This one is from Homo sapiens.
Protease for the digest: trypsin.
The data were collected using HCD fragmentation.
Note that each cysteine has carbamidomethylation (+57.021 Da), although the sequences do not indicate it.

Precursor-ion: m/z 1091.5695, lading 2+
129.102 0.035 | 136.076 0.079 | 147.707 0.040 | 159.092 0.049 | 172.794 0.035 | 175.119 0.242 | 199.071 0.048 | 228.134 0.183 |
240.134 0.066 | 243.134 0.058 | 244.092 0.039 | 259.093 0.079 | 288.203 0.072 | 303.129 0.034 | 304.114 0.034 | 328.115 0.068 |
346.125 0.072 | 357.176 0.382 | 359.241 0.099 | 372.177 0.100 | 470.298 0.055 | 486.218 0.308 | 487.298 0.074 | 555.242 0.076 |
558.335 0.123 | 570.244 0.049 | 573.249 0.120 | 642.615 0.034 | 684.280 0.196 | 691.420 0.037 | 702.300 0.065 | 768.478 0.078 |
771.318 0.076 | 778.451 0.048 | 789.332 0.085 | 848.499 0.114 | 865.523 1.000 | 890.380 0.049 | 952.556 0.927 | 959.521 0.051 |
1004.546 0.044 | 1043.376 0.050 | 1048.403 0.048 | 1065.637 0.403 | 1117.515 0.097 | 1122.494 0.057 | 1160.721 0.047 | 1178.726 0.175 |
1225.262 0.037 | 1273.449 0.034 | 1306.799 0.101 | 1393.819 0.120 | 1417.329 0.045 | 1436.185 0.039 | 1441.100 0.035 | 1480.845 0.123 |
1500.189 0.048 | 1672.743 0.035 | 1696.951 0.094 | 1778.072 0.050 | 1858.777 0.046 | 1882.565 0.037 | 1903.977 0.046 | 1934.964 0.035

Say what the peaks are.
ion	m/z
y1	175.12
b2	228.13
internal LE	243.13
internal EE	259.09
y2	288.20
internal SSQ	303.13
internal SES	304.11
internal EES-H2O	328.12
internal EES	346.13
b3	357.18
y3	359.24
internal LEE	372.18
b4	486.22
y4	487.30
b5-H2O	555.24
y5	558.34
b5	573.25
b6-H2O	684.28
b6	702.30
y7	768.48
b7-H2O	771.32
b7	789.33
y8-NH3	848.50
y8	865.52
y9	952.56
y10	1065.64
b10	1117.52
y11-H2O	1160.72
y11	1178.73
y12	1306.80
y13	1393.82
y14	1480.85

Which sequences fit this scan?
- [Carbamyl]-ALEESESSQLISPPLAQAIR (confidence 99%)

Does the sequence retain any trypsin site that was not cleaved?
No missed cleavages.

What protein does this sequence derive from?
Lamina-associated polypeptide 2, isoform alpha (TMPO, P42166), residues 359 to 378.

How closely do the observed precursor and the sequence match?
The mass error is -1.5 ppm, as the calculated m/z is 1091.5711.

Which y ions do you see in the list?
y1, y2, y3, y4, y5, y7, y8, y9, y10, y11, y12, y13 and y14.